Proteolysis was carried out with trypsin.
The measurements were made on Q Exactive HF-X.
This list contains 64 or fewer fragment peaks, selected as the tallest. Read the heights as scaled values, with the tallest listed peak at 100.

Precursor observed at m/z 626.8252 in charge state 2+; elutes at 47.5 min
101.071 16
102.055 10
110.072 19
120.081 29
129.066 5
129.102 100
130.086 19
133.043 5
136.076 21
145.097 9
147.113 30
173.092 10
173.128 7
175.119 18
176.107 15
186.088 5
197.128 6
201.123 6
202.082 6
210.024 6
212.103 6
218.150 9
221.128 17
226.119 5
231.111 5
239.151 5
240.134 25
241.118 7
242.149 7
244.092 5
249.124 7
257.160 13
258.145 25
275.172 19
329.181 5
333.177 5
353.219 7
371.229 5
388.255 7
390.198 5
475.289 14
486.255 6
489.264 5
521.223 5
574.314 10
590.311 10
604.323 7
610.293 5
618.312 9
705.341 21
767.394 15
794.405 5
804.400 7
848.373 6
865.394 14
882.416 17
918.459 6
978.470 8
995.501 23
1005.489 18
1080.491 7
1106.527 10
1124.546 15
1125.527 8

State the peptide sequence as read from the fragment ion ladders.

Precursor at m/z 626.8252 and 2+, hence neutral mass 1251.636 Da.

y series from the C-terminal end, starting value H2O + H+ (19.018):
y1 147.113: +128.095 = K
y2 275.172: +128.059 = Q
y3 388.255: +113.083 = L/I
y4 475.289: +87.034 = S
y5 604.323: +129.034 = E
y6 767.394: +163.071 = Y
y7 882.416: +115.022 = D
y8 995.501: +113.085 = L/I
y9 1124.546: +129.045 = E
Beyond the last y ion, up to the whole peptide (MH+): 128.10 = K

Take a proton (1.007) as the start and read the b series from the N-terminus:
b2 258.145: +257.138 = a gap consistent with E + K, or R + T
b3 371.229: +113.084 = L/I
b4 486.255: +115.026 = D
b ion 865.394: +379.139 = a stretch that the mass alone does not identify
b ion 978.470: +113.076 = L/I
b ion 1106.527: +128.057 = Q
Between the last b ion and the whole peptide (MH+ - H2O): 128.11 = K

Match: KEIDYESIQK, calculated mass 1251.635 Da. The ladders do not distinguish L from I.

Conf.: 0.99
Ions assigned:
101.071: imm(Q)
102.055: imm(E)
129.102: y1-18
130.086: y1-17
136.076: imm(Y)
147.113: y1
240.134: b2-18
241.118: b2-17
257.160: y2-18
258.145: b2
275.172: y2
329.181: int. SIQ
353.219: b3-18
371.229: b3
388.255: y3
475.289: y4
486.255: b4
521.223: int. EIDY
604.323: y5
618.312: parent-17^2
767.394: y6
848.373: b7-17
865.394: b7
882.416: y7
978.470: b8
995.501: y8
1106.527: b9
1124.546: y9
Probably mixed in: FTSNVDTVQDK, 2+, precursor 627.30. Ions: b2 249.124, y3 390.198, y4 489.264, y5 590.311, y6 705.341, y9 1005.489